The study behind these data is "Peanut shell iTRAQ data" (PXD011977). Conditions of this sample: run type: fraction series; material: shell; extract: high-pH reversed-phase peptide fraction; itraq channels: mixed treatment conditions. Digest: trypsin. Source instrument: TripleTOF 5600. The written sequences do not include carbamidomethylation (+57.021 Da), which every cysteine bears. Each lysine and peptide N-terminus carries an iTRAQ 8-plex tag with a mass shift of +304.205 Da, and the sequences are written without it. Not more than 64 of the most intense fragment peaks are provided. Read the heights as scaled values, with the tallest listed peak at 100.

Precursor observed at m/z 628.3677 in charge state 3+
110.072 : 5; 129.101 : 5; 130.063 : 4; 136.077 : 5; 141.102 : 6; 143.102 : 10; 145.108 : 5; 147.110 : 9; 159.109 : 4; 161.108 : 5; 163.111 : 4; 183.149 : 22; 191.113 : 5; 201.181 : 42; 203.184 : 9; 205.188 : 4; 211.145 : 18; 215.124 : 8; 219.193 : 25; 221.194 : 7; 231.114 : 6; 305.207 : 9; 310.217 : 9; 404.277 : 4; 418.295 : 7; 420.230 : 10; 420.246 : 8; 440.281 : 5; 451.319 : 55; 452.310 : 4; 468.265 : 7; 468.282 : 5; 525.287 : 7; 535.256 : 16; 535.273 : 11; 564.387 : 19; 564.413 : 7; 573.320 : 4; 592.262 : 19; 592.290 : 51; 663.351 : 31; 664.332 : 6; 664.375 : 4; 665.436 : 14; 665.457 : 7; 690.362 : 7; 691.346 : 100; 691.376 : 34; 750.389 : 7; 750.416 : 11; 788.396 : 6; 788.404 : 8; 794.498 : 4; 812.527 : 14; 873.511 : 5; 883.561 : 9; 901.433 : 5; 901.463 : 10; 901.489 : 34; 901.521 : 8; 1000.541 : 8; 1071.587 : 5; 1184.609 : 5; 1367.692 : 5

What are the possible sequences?
DDGVPLVAFTLK (prob. 99%)

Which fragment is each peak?
310.217	internal VPL
420.246	b_1
451.319	y_1
535.273	b_2
564.413	y_2
592.290	b_3
665.457	y_3
691.346	b_4
788.404	b_5
794.498	y_4-18
812.527	y_4
883.561	y_5
901.489	b_6
1071.587	b_8

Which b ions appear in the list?
b1, b2, b3, b4, b5, b6 and b8.